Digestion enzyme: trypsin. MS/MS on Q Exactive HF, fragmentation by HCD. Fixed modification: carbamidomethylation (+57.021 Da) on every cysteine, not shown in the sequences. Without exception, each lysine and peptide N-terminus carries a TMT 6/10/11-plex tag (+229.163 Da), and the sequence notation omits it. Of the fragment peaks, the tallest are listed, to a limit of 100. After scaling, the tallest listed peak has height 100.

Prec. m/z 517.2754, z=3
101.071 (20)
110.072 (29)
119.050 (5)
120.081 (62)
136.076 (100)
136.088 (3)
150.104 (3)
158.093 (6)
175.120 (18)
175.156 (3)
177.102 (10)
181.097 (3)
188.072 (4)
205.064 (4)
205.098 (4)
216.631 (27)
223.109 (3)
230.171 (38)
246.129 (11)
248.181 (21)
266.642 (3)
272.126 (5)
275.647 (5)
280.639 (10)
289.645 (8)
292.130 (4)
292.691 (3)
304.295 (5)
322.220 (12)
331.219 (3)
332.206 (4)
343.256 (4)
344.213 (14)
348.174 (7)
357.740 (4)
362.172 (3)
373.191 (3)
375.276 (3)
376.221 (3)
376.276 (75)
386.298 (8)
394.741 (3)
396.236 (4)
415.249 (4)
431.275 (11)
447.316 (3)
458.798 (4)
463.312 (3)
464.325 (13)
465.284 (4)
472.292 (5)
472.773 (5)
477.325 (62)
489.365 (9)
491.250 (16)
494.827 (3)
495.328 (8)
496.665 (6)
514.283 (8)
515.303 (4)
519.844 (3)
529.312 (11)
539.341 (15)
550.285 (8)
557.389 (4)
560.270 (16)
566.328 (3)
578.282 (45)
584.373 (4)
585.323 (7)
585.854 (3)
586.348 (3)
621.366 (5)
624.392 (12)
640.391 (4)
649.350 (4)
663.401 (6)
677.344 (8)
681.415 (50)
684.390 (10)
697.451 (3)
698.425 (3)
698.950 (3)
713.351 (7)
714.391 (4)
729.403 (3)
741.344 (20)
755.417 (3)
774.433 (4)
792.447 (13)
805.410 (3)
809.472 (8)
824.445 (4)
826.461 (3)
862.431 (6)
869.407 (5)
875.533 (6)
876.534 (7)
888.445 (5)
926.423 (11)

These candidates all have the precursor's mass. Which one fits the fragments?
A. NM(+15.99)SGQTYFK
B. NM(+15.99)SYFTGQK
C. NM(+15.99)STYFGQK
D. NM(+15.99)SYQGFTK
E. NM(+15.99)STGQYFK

NM(+15.99)SYQGFTK, candidate D. Per candidate, the matched b and y ions number 4 for A, 6 for B, 4 for C, 11 for D and 4 for E.

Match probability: 99%
Fragment annotation:
- y1, 376.276
- y2, 477.325
- y3, 624.392
- y4, 681.415
- y5, 809.472
- b1, 344.213
- b2, 491.250
- b3, 578.282
- b4, 741.344
- b5, 869.407
- b6, 926.423
- y4-H2O, 663.401
- y4-H2O++, 332.206
- y5-NH3, 792.447
- y5-H2O++, 396.236
- b3-CH4SO, 514.283
- b3-H2O, 560.270
- b4-CH4SO, 677.344
- b5-CH4SO, 805.410
- b6-CH4SO, 862.431
- a3, 550.285
- a4, 713.351
- int(GF-CO), 177.102
- int(GF), 205.098
- int(YQ), 292.130
- imm. Q, 101.071
- imm. F, 120.081
- imm. Y, 136.076
- whole tag, 230.171